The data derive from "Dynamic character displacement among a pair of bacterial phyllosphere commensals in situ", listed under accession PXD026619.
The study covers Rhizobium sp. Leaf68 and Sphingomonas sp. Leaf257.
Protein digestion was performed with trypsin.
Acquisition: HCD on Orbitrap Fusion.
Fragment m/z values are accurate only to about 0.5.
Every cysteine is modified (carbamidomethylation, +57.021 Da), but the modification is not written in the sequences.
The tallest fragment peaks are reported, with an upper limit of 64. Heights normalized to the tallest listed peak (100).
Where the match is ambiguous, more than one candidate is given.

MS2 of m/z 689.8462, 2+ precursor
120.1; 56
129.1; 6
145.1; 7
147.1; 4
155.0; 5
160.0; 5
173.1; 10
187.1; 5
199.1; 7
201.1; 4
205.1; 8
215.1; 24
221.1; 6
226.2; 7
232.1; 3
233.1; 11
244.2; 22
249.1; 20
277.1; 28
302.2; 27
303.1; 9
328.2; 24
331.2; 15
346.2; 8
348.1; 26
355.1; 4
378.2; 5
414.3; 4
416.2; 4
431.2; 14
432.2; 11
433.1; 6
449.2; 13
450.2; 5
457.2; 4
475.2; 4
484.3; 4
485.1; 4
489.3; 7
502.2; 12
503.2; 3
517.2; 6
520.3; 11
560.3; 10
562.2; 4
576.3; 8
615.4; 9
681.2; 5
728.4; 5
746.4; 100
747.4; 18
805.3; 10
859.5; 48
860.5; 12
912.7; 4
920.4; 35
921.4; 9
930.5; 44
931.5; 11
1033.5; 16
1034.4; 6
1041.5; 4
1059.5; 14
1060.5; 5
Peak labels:
mz,ion
120.1,immonium F
129.1,y1-18
145.1,a2
147.1,y1
155.0,b2-18
173.1,b2
226.2,y2-18
244.2,y2
302.2,b3-18
331.2,y3
414.3,y4-18
431.2,b4-18
449.2,b4
450.2,b4 iso1
502.2,b5-18
503.2,b5-18 iso1
520.3,b5
560.3,y5
615.4,b6-18
728.4,y7-18
746.4,y7
747.4,y7 iso1
859.5,y8
860.5,y8 iso1
930.5,y9
931.5,y9 iso1
1041.5,y10-18
1059.5,y10
1060.5,y10 iso1
Rank 1: ATFEALGEQTSPK - 99%
Molecular formula: C60H95N15O22 | Calculated monoisotopic mass: 1377.6776 Da | Error: +0.2 ppm | Share of listed intensity explained: 59% | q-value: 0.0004 | Stretches of unproven order: A1-T2, G7-E8, Q9-T10